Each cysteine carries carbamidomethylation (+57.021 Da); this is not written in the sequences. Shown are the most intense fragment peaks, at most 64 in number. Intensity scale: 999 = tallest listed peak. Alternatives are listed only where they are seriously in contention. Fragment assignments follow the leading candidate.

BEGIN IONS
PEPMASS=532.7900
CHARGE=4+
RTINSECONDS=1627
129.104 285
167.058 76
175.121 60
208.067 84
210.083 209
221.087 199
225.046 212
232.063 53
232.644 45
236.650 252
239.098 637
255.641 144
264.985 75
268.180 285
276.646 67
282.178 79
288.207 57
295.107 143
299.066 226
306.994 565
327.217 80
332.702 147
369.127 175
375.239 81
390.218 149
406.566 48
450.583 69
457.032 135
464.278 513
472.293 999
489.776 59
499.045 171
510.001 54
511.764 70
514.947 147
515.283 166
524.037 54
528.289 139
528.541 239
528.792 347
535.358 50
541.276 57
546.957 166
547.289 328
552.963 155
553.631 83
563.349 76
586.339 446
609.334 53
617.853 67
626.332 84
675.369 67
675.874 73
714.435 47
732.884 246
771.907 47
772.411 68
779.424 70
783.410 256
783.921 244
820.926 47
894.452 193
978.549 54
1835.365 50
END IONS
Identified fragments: 175.121 (y1+), 288.207 (y2+), 375.239 (y3+), 472.293 (y4+), 236.650 (y4++), 586.339 (y5+), 714.435 (y6+), 978.549 (y8+), 489.776 (y8++), 617.853 (y10++), 675.369 (y11++), 450.583 (y11+++), 732.884 (y12++), 783.410 (y13++), 327.217 (b3+), 464.278 (b4+), 232.644 (b4++), 563.349 (b5+), 282.178 (b5++), 332.702 (b6++), 779.424 (b7+), 390.218 (b7++), 894.452 (b8+), 511.764 (b9++), 626.332 (b11++), 771.907 (b13++), 514.947 (b13+++), 552.963 (b14+++), 528.289 (p-H2O++++), 528.541 (p-NH3++++), 515.283 (b13+++ 13C), 528.792 (p-NH3++++ 13C), 675.874 (y11++ 13C), 772.411 (b13++ 13C)
First choice: GLRHVTDDQKTYKNPSLR
Match probability: 0.99
PTMs: none; Monoisotopic mass: 2127.1185 Da; Error: +5.8 ppm; Intensity explained: 53%; Backbone bonds with an ion: 15 of 17; Source protein: Adenylyl cyclase-associated protein 2 (CAP2, P40123); Position in protein: 276-293

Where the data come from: Species of origin: Homo sapiens. The proteins had been digested by trypsin. Fragmented using HCD.